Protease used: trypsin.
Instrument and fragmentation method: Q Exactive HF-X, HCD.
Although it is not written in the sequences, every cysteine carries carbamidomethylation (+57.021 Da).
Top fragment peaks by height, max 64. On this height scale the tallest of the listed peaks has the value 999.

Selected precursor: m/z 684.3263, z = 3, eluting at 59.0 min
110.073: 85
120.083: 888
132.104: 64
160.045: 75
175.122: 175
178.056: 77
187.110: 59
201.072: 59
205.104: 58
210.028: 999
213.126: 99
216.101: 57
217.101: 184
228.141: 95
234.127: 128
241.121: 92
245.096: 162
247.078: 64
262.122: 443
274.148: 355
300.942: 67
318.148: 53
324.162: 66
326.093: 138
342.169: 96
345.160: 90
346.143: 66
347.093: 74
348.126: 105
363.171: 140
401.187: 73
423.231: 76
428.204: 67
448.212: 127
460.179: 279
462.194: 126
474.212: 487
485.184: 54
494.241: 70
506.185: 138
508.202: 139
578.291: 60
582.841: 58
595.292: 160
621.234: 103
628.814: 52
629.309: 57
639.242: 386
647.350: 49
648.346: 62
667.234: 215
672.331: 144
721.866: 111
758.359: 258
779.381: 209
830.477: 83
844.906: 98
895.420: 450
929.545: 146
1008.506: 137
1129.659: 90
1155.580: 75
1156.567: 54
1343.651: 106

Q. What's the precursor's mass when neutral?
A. M = (m/z − 1.00728) × 3 = 2049.957 Da.

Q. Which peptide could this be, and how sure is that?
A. FNTMDVSTFIHYTGFDR (0.99)

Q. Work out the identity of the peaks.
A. 175.122 y(1) +R | 494.241 y(4) +GFD | 595.292 y(5) +T | 758.359 y(6) +Y | 895.420 y(7) +H | 448.212 y(7)²⁺ | 1008.506 y(8) +I | 1155.580 y(9) +F | 578.291 y(9)²⁺ | 628.814 y(10)²⁺ +T | 1343.651 y(11) +S | 672.331 y(11)²⁺ | 721.866 y(12)²⁺ +V | 779.381 y(13)²⁺ +D | 844.906 y(14)²⁺ +M | 262.122 b(2) +FN | 363.171 b(3) +T | 245.096 b(2)-NH3 | 345.160 b(3)-H2O | 346.143 b(3)-NH3 | 234.127 a(2) | 187.110 int. VS | 216.101 int. NT | 247.078 int. MD | 348.126 int. TMD | 110.073 immonium H | 120.083 immonium F

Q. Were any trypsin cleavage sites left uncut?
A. The peptide contains none.

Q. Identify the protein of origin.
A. Glycosyl transferase family 1 domain-containing protein (CNY62_04685, A0A1D2LXV5, Brochothrix thermosphacta), residues 506 to 522.